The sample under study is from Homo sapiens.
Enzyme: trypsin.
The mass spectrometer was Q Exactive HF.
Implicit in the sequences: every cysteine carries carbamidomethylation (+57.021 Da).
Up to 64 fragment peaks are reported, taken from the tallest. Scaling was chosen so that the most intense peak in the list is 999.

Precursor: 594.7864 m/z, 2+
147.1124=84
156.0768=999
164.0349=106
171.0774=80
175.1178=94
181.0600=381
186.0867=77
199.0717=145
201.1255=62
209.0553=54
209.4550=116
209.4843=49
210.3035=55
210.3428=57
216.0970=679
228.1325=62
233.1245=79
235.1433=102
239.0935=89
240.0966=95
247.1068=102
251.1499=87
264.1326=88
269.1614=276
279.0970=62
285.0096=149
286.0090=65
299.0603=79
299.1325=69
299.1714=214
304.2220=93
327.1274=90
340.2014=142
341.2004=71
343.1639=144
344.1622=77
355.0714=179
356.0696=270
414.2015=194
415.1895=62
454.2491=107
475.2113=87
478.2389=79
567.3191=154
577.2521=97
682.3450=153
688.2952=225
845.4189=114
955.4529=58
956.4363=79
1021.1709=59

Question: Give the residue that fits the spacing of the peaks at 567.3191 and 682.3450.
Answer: Observed difference: 115.0259. Matching residue: aspartate (D). Residue mass: 115.0269.

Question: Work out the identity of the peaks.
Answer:
ion	m/z
y1+ +H	156.08
y2+ +L	269.16
y3+ +A	340.20
y4+ +N	454.25
y5+ +L	567.32
y6+ +D	682.35
y7+ +Y	845.42
b2+ +SQ	216.10
b3+ +Q	344.16
y2-H2O+	251.15
y7-H2O++	414.20
y8-H2O+	955.45
y8-NH3+	956.44
y8-H2O++	478.24
b2-NH3+	199.07
b3-NH3+	327.13
NA internal	186.09
LN internal	228.13
YD internal	279.10
LNA internal	299.17
DLN internal	343.16

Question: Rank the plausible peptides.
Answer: SQQYDLNALH
Assignment confidence: 99%

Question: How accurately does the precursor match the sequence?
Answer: By calculation the m/z is 594.7858, which means an error of +1.0 ppm.

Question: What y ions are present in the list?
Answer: y1, y2, y3, y4, y5, y6 and y7.

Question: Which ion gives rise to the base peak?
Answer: At m/z 156.0768: y1+, corresponding to the last residue (H), charge 1+.

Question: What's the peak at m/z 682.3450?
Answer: That's y6+ at m/z 682.3450, in other words the last 6 residues (DLNALH), charge 1+.